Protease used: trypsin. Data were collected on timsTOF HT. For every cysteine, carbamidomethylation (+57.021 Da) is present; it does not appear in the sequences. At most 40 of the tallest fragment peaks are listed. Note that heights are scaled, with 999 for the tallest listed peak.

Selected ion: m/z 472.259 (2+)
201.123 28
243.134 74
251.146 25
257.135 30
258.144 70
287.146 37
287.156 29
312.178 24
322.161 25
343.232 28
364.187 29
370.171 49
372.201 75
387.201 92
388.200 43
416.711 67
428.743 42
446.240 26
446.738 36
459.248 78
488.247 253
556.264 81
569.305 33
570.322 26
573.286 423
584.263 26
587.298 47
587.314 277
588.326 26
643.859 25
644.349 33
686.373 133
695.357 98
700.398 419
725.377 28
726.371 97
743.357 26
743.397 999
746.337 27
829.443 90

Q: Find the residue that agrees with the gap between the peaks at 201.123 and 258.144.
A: For a gap of 57.021, the match is glycine (G), with residue mass 57.021.

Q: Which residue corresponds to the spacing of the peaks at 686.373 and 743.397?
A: Peak-to-peak difference 57.024; matches glycine (G), residue mass 57.021.

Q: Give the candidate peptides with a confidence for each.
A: SLGLNFHR
How sure: 99%

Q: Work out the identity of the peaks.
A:
312.178  y2
459.248  y3
573.286  y4
287.146  y4++
686.373  y5
743.397  y6
372.201  y6++
428.743  y7++
201.123  b2
258.144  b3
556.264  y4-NH3
726.371  y6-NH3

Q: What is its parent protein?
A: H(2):CoB-CoM heterodisulfide,ferredoxin reductase subunit B (NEF87_001640, A0ABY6HPB2), residues 276 to 283.